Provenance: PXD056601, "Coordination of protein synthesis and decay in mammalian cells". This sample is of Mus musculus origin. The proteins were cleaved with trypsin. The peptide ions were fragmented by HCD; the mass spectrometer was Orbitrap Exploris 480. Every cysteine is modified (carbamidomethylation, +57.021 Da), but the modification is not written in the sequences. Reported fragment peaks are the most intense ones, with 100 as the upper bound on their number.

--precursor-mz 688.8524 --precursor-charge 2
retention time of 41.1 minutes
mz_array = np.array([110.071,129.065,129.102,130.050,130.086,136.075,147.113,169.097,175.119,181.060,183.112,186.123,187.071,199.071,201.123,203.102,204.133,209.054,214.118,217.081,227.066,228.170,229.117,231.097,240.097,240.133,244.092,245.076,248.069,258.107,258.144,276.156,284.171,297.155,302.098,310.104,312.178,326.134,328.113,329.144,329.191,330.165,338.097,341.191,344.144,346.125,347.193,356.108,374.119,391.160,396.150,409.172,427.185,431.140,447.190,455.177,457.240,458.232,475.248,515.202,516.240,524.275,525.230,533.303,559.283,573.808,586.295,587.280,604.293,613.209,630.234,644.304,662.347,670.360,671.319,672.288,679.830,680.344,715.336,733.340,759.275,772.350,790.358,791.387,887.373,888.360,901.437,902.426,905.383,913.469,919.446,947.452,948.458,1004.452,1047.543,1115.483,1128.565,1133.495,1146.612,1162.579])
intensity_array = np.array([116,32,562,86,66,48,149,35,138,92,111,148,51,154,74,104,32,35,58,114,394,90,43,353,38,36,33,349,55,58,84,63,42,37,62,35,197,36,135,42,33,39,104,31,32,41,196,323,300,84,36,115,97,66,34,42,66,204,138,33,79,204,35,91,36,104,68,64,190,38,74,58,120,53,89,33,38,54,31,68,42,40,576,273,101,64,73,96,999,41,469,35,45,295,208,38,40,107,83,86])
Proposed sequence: TEVKQEESGTLR
Assignment confidence: very high, 99%
PTMs: none | Calculated mass: 1375.6943 Da | Error: -3.0 ppm | Explained intensity: 22% | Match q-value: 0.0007 | Protein: DNA ligase 1 (Lig1, P37913) | Protein positions: 240-251 | Precursor neutral mass: 1375.690 Da
Peak identities:
175.119	y1+ +R
533.303	y5+
662.347	y6+ +E
791.387	y7+ +E
919.446	y8+ +Q
1047.543	y9+ +K
524.275	y9++
1146.612	y10+ +V
573.808	y10++
231.097	b2+ +TE
330.165	b3+ +V
901.437	y8-H2O+
902.426	y8-NH3+
203.102	a2+
680.344	prec-NH3++
328.113	internal EES-H2O
346.125	internal EES
Another precursor seems to contribute: EDEVDGEEQAEK/2 at m/z 689.29, with y1+ 147.113, b2+ 245.076, y2+ 276.156, y3+ 347.193, b3+ 374.119, y4+ 475.248, y5+ 604.293, y6+ 733.340, y7+ 790.358, y8+ 905.383, y9+ 1004.452, y10+ 1133.495